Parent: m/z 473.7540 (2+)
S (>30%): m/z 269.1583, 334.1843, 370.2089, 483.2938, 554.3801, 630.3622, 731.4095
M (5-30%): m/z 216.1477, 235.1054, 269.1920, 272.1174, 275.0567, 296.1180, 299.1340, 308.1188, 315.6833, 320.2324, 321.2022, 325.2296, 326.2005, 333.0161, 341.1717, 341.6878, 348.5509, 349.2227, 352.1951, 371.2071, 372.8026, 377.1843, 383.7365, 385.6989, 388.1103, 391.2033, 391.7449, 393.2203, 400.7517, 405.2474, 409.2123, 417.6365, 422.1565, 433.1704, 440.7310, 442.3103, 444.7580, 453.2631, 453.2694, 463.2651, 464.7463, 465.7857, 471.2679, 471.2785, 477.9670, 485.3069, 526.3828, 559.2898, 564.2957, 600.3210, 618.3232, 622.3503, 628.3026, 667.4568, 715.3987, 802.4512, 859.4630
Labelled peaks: {"269.1583": "y2 +HL", "370.2089": "y3 +T", "483.2938": "y4 +I", "630.3622": "y5 +F", "315.6833": "y5²⁺", "731.4095": "y6 +T", "802.4512": "y7 +A", "859.4630": "y8 +G", "352.1951": "y3-H2O", "299.1340": "b4-H2O", "559.2898": "b6-H2O", "464.7463": "parent-H2O²⁺", "377.1843": "internal-GATF"}
Candidate: SGATFITHL, 99%
Formula: C43H67N11O13; Monoisotopic mass: 945.4920 Da; Share of listed intensity explained: 43%; Backbone bonds with an ion: 7 of 8; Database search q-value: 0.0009; From protein: N-acetylglucosamine-6-phosphate deacetylase (Amdhd2, Q8JZV7); Position in protein: 225-233; Observed mass: 945.493 Da

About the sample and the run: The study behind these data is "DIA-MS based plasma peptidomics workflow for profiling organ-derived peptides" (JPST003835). The origin of the sample is Mus musculus. Sample details: material: plasma; extract: endogenous peptide extract. Enzyme field: none; sample not digested. Acquired on timsTOF HT.